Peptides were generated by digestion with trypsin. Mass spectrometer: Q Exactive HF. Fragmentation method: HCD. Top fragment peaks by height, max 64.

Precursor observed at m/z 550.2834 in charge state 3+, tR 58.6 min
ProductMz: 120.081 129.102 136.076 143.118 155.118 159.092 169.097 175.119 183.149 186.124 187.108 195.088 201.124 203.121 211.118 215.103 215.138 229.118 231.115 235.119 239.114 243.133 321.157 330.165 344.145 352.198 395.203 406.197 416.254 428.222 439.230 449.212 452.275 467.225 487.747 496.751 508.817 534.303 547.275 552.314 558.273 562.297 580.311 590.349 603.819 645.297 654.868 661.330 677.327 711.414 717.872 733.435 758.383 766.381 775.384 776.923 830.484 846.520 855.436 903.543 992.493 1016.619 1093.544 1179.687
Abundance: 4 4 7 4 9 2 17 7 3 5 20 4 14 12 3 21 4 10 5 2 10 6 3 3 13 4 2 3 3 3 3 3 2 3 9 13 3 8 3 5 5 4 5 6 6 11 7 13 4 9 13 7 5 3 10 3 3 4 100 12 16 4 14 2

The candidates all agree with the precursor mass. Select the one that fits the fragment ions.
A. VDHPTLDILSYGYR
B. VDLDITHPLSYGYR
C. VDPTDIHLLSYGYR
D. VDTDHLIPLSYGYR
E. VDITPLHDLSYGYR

Answer: B

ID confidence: high
Assignments: Imm-Y at 136.076, y1 at 175.119, a2 at 187.108, internal-LS at 201.124, internal-TH-CO at 211.118, b2 at 215.103, internal-IT at 215.138, internal-DL at 229.118, internal-HP at 235.119, internal-TH at 239.114, y2-NH3 at 321.157, internal-DIT at 330.165, internal-DLD at 344.145, internal-ITH at 352.198, y3 at 395.203, y7++ at 428.222, internal-DITH at 467.225, y8-H2O++ at 487.747, y8++ at 496.751, y9++ at 547.275, y4 at 558.273, y10++ at 603.819, y5 at 645.297, y11++ at 661.330, y12++ at 717.872, y6 at 758.383, y13-H2O++ at 766.381, y13++ at 775.384, y7 at 855.436, y8 at 992.493, y9 at 1093.544